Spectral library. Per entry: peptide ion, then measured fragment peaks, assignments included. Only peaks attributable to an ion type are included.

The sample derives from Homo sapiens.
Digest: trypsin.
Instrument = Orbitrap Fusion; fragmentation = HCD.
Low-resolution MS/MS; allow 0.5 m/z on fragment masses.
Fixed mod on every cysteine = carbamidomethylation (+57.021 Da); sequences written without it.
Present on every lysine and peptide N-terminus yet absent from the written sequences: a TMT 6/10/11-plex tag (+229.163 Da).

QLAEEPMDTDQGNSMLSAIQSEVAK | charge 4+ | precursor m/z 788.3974
- 358.2: 0.177 (b1)
- 376.4: 0.594 (y1)
- 377.4: 0.127 (y1 13C)
- 447.4: 0.721 (y2)
- 448.3: 0.179 (y2 13C)
- 471.4: 0.186 (b2)
- 542.4: 0.220 (b3)
- 546.4: 0.344 (y3)
- 671.5: 0.436 (b4)
- 672.5: 0.212 (b4 13C)
- 675.4: 0.179 (y4)
- 762.5: 0.319 (y5)
- 763.6: 0.170 (y5 13C)
- 800.5: 1.000 (b5)
- 801.5: 0.638 (b5 13C)
- 872.6: 0.232 (y6-H2O)
- 873.7: 0.246 (b14++)
- 890.6: 0.197 (y6)
- 891.6: 0.118 (y6 13C)
- 1028.6: 0.169 (b7)
- 1029.6: 0.113 (b7 13C)
- 1143.7: 0.119 (y9-H2O or b8)
- 1144.7: 0.136 (y9-NH3)
Certainty: 99%

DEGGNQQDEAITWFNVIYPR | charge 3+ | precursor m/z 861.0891
- 159.1: 0.523 (immonium W)
- 175.2: 0.528 (y1)
- 272.2: 0.715 (y2)
- 435.3: 0.763 (y3)
- 531.4: 0.563 (b3)
- 588.4: 0.664 (b4)
- 702.4: 1.000 (b5)
- 744.6: 0.329 (b12++)
- 761.5: 0.490 (y6)
- 830.5: 0.923 (b6)
- 831.4: 0.382 (b6 13C)
- 908.6: 0.652 (y7)
- 958.5: 0.696 (b7)
- 1017.6: 0.503 (b16++)
- 1073.6: 0.366 (b8)
- 1094.7: 0.449 (y8)
- 1195.8: 0.737 (y9)
- 1202.6: 0.524 (b9)
- 1273.6: 0.455 (b10)
- 1274.7: 0.363 (b10 13C)
Certainty: 99%

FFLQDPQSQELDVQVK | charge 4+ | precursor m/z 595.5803
- 376.3: 1.000 (y1)
- 475.4: 0.627 (y2)
- 476.3: 0.156 (y2 13C)
- 489.5: 0.212 (b6++)
- 524.4: 0.470 (b2)
- 525.4: 0.152 (b2 13C)
- 586.4: 0.193 (y3-NH3)
- 587.4: 0.070 (y3-NH3 13C)
- 603.4: 0.344 (y3)
- 604.5: 0.111 (y3 13C)
- 637.5: 0.354 (b3)
- 638.4: 0.152 (b3 13C)
- 685.4: 0.064 (y4-NH3)
- 702.5: 0.107 (y4)
- 765.5: 0.214 (b4)
- 766.5: 0.102 (b4 13C)
- 817.6: 0.084 (y5)
- 880.6: 0.758 (b5)
- 881.5: 0.342 (b5 13C)
- 1105.7: 0.089 (b7)
Certainty: 99%